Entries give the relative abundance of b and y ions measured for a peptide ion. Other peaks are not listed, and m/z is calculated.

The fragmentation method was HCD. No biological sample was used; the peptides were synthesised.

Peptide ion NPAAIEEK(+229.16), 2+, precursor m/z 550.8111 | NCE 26
212.103; I=53 (b_2)
283.140; I=32 (b_3)
354.177; I=69 (b_4)
376.276; I=60 (y_1)
467.261; I=16 (b_5)
493.790; I=33 (y_7^2)
505.318; I=37 (y_2)
596.304; I=18 (b_6)
634.361; I=100 (y_3)
747.445; I=90 (y_4)
818.482; I=67 (y_5)
889.519; I=19 (y_6)

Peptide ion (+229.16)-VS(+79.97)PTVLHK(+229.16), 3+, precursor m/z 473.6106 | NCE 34
257.171; I=91 (y_2^2)
313.713; I=31 (y_3^2)
329.239; I=6 (b_1)
363.247; I=6 (y_4^2)
376.276; I=100 (y_1)
413.771; I=2 (y_5^2)
462.297; I=17 (y_6^2)
496.237; I=12 (b_2)
513.335; I=87 (y_2)
522.278; I=2 (b_7^2)
626.419; I=27 (y_3)
694.337; I=2 (b_4)
725.487; I=3 (y_4)
793.406; I=4 (b_5)
826.535; I=3 (y_5)
906.490; I=4 (b_6)

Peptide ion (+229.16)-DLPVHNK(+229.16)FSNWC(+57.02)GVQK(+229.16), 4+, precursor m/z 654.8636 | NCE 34
252.671; I=6 (y_2^2)
302.205; I=3 (y_3^2)
345.197; I=13 (b_1)
376.276; I=49 (y_1)
396.234; I=19 (b_5^2)
410.731; I=6 (y_5^2)
421.592; I=25 (b_7^3)
453.256; I=13 (b_6^2)
458.281; I=27 (b_2)
470.615; I=17 (b_8^3)
499.626; I=9 (b_9^3)
503.771; I=2 (y_6^2)
504.334; I=100 (y_2)
537.640; I=53 (b_10^3)
555.334; I=6 (b_3)
599.666; I=34 (b_11^3)
603.403; I=17 (y_3)
631.885; I=12 (b_7^2)
653.010; I=19 (b_12^3)
654.402; I=64 (b_4)
655.017; I=10 (y_12^3)
660.424; I=76 (y_4)
672.017; I=28 (b_13^3)
705.040; I=6 (b_14^3)
747.726; I=3 (b_15^3)
748.935; I=5 (b_9^2)
791.461; I=3 (b_5)
805.956; I=28 (b_10^2)
820.455; I=31 (y_5)
856.471; I=5 (y_10^2)
898.996; I=8 (b_11^2)
905.504; I=3 (b_6)
913.493; I=10 (y_11^2)
979.011; I=2 (b_12^2)
982.022; I=2 (y_12^2)
1006.534; I=4 (y_6)
1007.522; I=8 (b_13^2)
1057.056; I=1 (b_14^2)
1120.577; I=2 (y_7)
1207.609; I=2 (y_8)
1354.677; I=2 (y_9)

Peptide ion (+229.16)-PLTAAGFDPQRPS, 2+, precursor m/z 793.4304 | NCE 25
203.103; I=4 (y_2)
440.307; I=4 (b_2)
541.355; I=4 (b_3)
584.315; I=100 (y_5)
612.392; I=3 (b_4)
683.429; I=4 (b_5)
692.383; I=18 (b_11^2)
740.909; I=2 (b_12^2)
887.519; I=2 (b_7)
903.432; I=3 (y_8)
974.469; I=2 (y_9)
1002.546; I=62 (b_8)
1045.506; I=1 (y_10)
1146.554; I=2 (y_11)

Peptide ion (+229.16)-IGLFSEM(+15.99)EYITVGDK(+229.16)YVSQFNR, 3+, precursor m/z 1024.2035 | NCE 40
175.119; I=57 (y_1)
289.162; I=14 (y_2)
343.254; I=73 (b_1)
400.276; I=76 (b_2)
436.230; I=12 (y_3)
513.360; I=100 (b_3)
564.289; I=11 (y_4)
635.859; I=89 (y_8^2)
651.321; I=37 (y_5)
660.428; I=73 (b_4)
693.372; I=13 (y_9^2)
721.883; I=17 (y_10^2)
747.460; I=49 (b_5)
750.389; I=22 (y_6)
771.417; I=18 (y_11^2)
821.941; I=15 (y_12^2)
876.503; I=80 (b_6)
878.483; I=14 (y_13^2)
913.453; I=25 (y_7)
960.015; I=10 (y_14^2)
1023.538; I=10 (b_7)
1152.581; I=20 (b_8)
1270.711; I=47 (y_8)
1385.737; I=12 (y_9)
1442.759; I=41 (y_10)
1541.827; I=10 (y_11)
1642.875; I=15 (y_12)
1755.959; I=6 (y_13)

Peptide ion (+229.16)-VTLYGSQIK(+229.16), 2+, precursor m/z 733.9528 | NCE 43
329.239; I=89 (b_1)
376.276; I=100 (y_1)
430.286; I=100 (b_2)
489.360; I=34 (y_2)
543.370; I=59 (b_3)
617.418; I=13 (y_3)
704.450; I=17 (y_4)
706.434; I=26 (b_4)
761.472; I=35 (y_5)
763.455; I=16 (b_5)
850.487; I=15 (b_6)
924.535; I=27 (y_6)
978.546; I=21 (b_7)
1037.619; I=9 (y_7)
1091.630; I=6 (b_8)
1138.667; I=15 (y_8)

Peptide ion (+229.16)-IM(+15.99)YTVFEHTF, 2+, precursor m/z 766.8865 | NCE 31
166.086; I=4 (y_1)
267.134; I=11 (y_2)
343.254; I=17 (b_1)
404.193; I=26 (y_3)
490.290; I=8 (b_2)
533.235; I=6 (y_4)
633.823; I=37 (b_8^2)
653.353; I=14 (b_3)
680.304; I=6 (y_5)
684.347; I=29 (b_9^2)
754.401; I=27 (b_4)
779.372; I=2 (y_6)
853.469; I=60 (b_5)
880.420; I=1 (y_7)
1000.538; I=39 (b_6)
1043.483; I=1 (y_8)
1129.580; I=100 (b_7)
1266.639; I=2 (b_8)